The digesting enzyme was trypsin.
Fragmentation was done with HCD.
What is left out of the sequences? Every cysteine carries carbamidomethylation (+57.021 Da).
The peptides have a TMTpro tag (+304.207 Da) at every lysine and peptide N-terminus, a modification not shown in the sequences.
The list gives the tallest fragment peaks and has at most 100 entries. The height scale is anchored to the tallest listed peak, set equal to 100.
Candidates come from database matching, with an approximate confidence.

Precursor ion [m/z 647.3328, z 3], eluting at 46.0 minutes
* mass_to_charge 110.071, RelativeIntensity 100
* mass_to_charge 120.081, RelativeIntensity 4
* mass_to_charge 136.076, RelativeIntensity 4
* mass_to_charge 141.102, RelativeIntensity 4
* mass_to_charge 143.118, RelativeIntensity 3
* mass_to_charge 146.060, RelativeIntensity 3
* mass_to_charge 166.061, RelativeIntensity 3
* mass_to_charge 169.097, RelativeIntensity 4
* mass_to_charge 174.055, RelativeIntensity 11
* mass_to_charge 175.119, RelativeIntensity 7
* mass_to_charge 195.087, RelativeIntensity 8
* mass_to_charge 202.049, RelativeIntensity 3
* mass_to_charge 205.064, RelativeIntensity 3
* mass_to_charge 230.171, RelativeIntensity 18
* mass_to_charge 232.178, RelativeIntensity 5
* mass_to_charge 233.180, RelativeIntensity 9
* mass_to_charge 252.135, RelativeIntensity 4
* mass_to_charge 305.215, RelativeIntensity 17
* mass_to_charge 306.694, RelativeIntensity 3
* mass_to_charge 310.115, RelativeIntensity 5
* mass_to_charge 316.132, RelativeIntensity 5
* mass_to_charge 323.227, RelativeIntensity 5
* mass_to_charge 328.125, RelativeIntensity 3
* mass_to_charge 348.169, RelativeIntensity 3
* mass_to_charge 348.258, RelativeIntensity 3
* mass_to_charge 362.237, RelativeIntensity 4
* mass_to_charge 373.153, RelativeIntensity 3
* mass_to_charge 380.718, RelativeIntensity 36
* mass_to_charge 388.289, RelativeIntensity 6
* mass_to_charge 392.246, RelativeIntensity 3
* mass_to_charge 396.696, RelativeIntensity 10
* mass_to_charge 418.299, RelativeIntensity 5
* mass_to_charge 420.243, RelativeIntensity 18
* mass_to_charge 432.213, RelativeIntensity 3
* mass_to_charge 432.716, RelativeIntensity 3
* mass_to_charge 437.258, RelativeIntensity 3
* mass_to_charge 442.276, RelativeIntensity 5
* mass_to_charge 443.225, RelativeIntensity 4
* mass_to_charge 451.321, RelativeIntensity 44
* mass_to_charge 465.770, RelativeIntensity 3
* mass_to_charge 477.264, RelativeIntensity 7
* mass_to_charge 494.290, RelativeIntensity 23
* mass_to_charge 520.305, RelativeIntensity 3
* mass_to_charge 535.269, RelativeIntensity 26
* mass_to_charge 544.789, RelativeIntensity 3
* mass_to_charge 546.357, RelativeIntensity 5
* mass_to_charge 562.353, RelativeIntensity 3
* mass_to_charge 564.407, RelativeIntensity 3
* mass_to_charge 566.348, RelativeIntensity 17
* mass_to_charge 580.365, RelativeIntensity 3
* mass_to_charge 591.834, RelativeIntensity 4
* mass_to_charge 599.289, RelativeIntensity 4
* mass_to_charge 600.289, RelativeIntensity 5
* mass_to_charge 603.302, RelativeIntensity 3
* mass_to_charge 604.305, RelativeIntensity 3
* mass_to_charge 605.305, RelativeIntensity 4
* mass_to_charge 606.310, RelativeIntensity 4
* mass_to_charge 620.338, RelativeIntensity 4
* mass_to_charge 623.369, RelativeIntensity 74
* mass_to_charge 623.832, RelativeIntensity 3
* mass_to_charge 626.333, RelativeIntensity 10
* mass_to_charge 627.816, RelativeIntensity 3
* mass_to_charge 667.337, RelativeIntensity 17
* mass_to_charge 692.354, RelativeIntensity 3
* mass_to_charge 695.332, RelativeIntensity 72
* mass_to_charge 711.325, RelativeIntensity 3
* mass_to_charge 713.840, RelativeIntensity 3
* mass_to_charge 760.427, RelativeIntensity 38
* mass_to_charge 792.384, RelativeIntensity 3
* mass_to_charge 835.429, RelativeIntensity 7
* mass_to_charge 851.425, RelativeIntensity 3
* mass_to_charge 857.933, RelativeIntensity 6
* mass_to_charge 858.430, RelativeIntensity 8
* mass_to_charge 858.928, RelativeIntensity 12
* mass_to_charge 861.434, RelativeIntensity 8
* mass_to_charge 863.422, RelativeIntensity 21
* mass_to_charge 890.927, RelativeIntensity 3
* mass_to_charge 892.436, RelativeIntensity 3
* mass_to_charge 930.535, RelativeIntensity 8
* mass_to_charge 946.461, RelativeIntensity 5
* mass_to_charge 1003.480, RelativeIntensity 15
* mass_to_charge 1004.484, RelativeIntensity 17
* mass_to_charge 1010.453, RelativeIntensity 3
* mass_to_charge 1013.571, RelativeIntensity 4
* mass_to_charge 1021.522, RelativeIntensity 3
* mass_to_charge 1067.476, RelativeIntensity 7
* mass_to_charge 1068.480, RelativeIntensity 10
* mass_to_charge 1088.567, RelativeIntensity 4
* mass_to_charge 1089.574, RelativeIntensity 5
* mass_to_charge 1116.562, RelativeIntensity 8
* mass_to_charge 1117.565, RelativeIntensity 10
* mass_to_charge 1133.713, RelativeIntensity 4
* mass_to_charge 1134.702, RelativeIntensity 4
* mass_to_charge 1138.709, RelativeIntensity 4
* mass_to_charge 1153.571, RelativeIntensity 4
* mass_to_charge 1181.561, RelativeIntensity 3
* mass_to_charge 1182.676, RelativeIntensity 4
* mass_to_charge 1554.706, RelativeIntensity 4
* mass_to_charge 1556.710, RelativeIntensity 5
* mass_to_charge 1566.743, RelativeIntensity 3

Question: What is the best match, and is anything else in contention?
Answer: DGW[Dioxidation]PAM[Oxidation]GIHGDK 0.90

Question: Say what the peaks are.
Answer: 451.321 is y1, 566.348 is y2, 623.369 is y3, 760.427 is y4, 380.718 is y4++, 437.258 is y5++, 930.535 is y6, 465.770 is y6++, 420.243 is b1, 477.264 is b2, 695.332 is b3, 792.384 is b4, 863.422 is b5, 1010.453 is b6, 1067.476 is b7, 1013.571 is y7-CH4SO, 946.461 is b6-CH4SO, 1003.480 is b7-CH4SO, 1116.562 is b8-CH4SO, 392.246 is a1, 667.337 is a3, 835.429 is a5, 141.102 is internal-PA-CO, 169.097 is internal-PA, 195.087 is internal-HG, 205.064 is internal-M[Oxidation]G, 310.115 is internal-HGD, 316.132 is internal-PAM[Oxidation], 373.153 is internal-GW[Dioxidation]P, 110.071 is H immonium, 305.215 is cleaved tag, 1004.484 is b7-CH4SO isotope, 1117.565 is b8-CH4SO isotope

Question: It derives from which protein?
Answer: Probable ATP-dependent RNA helicase DDX5 (DDX5, P17844), residues 364 to 375.